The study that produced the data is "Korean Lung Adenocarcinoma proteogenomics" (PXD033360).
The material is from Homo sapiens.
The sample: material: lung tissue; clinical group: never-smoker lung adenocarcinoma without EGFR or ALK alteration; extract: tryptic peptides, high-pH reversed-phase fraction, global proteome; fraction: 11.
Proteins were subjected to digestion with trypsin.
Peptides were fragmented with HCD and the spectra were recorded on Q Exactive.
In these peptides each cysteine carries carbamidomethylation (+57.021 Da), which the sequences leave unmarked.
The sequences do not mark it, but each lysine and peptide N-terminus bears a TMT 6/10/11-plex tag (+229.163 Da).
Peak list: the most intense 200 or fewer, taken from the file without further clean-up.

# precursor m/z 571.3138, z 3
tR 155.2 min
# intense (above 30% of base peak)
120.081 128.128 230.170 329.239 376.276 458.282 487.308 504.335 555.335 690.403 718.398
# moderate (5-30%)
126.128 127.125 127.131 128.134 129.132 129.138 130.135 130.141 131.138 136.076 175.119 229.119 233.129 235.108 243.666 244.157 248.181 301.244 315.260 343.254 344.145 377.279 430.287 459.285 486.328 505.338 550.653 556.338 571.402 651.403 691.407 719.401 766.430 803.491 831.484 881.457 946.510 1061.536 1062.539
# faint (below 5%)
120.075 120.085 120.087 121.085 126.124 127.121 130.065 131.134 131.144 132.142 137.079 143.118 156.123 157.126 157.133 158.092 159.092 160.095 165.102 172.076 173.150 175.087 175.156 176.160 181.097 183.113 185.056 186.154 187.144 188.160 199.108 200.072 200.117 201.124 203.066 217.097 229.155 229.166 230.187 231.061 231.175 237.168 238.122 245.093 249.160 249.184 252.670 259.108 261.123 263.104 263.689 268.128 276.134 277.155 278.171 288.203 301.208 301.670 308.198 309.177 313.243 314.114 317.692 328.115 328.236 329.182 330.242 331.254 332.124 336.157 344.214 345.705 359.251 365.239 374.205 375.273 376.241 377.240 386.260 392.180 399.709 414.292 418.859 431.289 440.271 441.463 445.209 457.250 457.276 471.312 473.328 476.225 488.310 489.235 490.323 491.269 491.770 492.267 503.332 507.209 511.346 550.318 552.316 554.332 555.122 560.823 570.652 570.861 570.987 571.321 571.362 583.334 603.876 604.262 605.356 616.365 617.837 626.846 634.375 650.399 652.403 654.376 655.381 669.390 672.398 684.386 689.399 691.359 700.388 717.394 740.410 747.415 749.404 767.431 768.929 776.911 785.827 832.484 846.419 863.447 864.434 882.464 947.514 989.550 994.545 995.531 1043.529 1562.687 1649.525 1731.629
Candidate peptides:
1) VQ[+0.9840]PYLDDFQK, 99%
PTMs: deamidation on Q2
Formula: C74[13C]8H124N14[15N]2O23
Calculated monoisotopic mass: 1710.9234 Da
Error: -2.3 ppm
Share of listed intensity explained: 83%
Species: Homo sapiens
Measured neutral mass: 1710.920 Da
Identified fragments:
b2 458.282
y1 376.276
b4 718.398
cleaved tag 230.170
imm(F) 120.081
y2 504.335
b3 555.335
a4 690.403
reporter 128.128
y2-NH3 487.308
b1 329.239
imm(Y) 136.076
reporter 131.138
b7 1061.536
reporter 130.141
y3 651.403
b4 iso1 719.401
reporter 126.128
reporter 129.132
a1 301.244
a2 430.287
reporter 128.134
internal DF-CO 235.108
reporter 130.135
reporter 127.131
y5 881.457
reporter 127.125
y4 766.430
reporter 129.138
b2 iso1 459.285
a4 iso1 691.407
b6 946.510
y1 iso1 377.279
b7 iso1 1062.539
b3 iso1 556.338
b5 831.484
internal LD 229.119
y2 iso1 505.338
y2-NH3++ 244.157
internal LDD 344.145
internal PY-CO 233.129
a5 803.491
y3 iso1 652.403
cleaved tag iso1 231.175
y2-NH3 iso1 488.310
imm(F) iso1 121.085
y5 iso1 882.464
b1 iso1 330.242
b6 iso1 947.514
internal PY 261.123
y4 iso1 767.431
y5-H2O 863.447
internal PYLDD 604.262
internal FQ 276.134
y5-NH3 864.434
internal PYLD 489.235
b5 iso1 832.484
y6 994.545
b4-H2O 700.388
internal LD-CO 201.124
y3-NH3 634.375
y4-NH3 749.404
internal DD 231.061
internal YL-CO 249.160
internal DD-CO 203.066
a2 iso1 431.289
b2-H2O 440.271
internal YL 277.155
y2++ 252.670
b7-H2O 1043.529
imm(Y) iso1 137.079
internal YLD 392.180
reporter 126.124
y1-NH3 359.251
reporter 131.134
reporter iso1 132.142
reporter 131.144
internal DF 263.104
internal PYL 374.205
y3-NH3++ 317.692
internal YLDD 507.209
reporter 127.121